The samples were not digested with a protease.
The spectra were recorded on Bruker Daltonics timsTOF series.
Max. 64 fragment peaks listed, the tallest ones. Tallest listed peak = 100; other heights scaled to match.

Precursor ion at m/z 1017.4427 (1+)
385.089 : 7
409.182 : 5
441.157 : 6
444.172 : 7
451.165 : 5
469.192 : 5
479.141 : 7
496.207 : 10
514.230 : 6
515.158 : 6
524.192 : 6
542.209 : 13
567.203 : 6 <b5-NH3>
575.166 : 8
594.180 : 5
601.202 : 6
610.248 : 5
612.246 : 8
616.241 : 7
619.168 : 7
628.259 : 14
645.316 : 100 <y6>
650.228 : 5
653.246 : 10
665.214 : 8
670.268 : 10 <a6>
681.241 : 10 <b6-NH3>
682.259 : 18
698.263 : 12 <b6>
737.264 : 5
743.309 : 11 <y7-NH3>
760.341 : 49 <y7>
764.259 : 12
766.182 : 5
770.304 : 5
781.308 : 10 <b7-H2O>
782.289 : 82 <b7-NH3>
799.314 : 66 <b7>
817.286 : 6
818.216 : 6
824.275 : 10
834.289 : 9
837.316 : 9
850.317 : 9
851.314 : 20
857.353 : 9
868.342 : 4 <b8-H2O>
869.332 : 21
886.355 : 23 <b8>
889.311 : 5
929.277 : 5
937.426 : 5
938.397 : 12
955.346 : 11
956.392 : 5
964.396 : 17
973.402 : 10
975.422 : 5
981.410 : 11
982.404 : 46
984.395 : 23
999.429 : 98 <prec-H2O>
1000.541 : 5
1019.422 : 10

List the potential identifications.
1. QEDPNNTSL 0.99

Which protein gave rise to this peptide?
Nipped-B-like protein (NIPBL, Q6KC79), residues 2125 to 2133.

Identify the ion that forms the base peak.
For m/z 645.316, the assignment is y6: the last 6 residues (PNNTSL), charge 1+.

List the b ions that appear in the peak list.
b6, b7 and b8.

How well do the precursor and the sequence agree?
The error is -5.5 ppm relative to the theoretical m/z of 1017.4483.